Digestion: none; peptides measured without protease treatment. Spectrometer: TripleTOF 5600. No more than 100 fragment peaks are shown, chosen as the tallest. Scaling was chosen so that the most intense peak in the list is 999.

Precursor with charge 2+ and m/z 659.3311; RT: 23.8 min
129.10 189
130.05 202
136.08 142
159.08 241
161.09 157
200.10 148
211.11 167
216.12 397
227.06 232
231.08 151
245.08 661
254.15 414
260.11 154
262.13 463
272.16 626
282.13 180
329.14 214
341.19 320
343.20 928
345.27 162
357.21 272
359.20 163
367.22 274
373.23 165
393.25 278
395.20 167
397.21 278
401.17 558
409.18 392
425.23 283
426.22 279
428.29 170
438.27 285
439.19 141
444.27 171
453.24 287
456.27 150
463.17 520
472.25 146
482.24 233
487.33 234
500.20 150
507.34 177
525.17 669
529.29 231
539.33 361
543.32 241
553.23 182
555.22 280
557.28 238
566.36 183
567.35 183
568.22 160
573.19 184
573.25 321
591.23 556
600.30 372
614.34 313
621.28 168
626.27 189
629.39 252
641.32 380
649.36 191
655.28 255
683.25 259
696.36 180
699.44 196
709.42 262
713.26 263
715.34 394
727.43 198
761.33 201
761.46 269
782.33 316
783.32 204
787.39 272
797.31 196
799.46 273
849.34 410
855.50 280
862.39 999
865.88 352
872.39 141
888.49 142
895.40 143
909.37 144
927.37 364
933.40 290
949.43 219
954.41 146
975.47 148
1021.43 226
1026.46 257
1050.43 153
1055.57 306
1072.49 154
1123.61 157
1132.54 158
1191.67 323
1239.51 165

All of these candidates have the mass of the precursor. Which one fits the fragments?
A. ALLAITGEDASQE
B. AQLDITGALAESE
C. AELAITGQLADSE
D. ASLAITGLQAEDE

Best fit: D

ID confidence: 99%
Peak identities: 159.08 b2 | 254.15 b3-H2O | 272.16 b3 | 343.20 b4 | 428.29 a5 | 438.27 b5-H2O | 456.27 b5 | 463.17 y4 | 591.23 y5 | 699.44 a8 | 709.42 b8-H2O | 727.43 b8 | 761.33 y7 | 855.50 b9 | 862.39 y8 | 975.47 y9 | 1055.57 b11